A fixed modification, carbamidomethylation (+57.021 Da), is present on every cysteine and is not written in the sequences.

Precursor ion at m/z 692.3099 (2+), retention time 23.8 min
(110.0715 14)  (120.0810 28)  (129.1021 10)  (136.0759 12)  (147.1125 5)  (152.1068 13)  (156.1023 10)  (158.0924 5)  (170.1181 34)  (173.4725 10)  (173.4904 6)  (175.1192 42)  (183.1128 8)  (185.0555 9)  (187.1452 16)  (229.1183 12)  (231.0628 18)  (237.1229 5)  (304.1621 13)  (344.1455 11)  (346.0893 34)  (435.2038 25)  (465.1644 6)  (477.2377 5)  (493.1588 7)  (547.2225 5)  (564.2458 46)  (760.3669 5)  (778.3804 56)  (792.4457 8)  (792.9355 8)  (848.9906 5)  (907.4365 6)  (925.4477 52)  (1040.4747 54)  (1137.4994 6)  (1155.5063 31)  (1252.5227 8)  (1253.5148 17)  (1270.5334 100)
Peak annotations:
175.1192,y1
304.1621,y2
435.2038,y3
564.2458,y4
778.3804,y5
925.4477,y6
1040.4747,y7
1155.5063,y8
1270.5334,y9
229.1183,b2
344.1455,b3
158.0924,y1-NH3
547.2225,y4-NH3
760.3669,y5-H2O
907.4365,y6-H2O
1137.4994,y8-H2O
1252.5227,y9-H2O
231.0628,DD internal
346.0893,DDD internal
477.2377,DFK(+86.04) internal
493.1588,DDDF internal
120.0810,immonium F
Proposed sequence: LDDDFK(+86.04)EMER
Posterior probability: 90%
PTMs: hydroxyisobutyrylation on K6; Precursor mass error: +2.1 ppm; Intensity explained: 74%; Bonds covered: 9 of 9; Order not fixed by the main ion series: none

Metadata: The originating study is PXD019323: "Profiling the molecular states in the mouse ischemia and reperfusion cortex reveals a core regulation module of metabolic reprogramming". The specimen is from Mus musculus. Digestion protease: trypsin. For these measurements the instrument was Q Exactive Plus and fragmentation was done by HCD.